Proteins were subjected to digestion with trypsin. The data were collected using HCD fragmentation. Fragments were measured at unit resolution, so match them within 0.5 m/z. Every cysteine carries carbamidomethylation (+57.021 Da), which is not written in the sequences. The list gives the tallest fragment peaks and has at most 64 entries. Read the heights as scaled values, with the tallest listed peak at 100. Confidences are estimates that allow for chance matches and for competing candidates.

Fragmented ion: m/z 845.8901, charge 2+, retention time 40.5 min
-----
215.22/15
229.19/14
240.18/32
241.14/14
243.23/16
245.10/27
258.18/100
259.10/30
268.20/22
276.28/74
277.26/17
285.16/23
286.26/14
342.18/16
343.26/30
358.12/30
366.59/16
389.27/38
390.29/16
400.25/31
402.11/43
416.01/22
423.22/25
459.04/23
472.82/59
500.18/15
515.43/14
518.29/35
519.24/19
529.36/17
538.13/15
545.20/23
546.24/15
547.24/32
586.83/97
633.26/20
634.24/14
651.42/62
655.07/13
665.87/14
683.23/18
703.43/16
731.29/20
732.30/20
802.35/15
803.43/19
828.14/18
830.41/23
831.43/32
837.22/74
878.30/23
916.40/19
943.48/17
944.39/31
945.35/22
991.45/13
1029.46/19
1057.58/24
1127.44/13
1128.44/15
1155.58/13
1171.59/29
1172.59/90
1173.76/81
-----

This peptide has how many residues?
15 residues long.

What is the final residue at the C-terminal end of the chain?
Lysine, written K.

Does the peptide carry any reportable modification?
No, there is none to report.

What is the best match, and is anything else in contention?
1) QDGFDHLTDDFGPVK, 99%

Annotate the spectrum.
343.26 y3+; 400.25 y4+; 547.24 y5+; 389.27 y7++; 878.30 y8+; 991.45 y9+; 1128.44 y10+; 1029.46 b9+; 229.19 y2-NH3+; 529.36 y5-H2O+; 545.20 b5-H2O+; 683.23 b6-NH3+; 1127.44 b10-NH3+; 837.22 precursor-H2O++

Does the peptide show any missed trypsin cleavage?
Zero missed sites.

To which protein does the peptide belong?
Signal peptidase I S (sipS, P28628), residues 121 to 135.

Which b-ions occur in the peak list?
b9.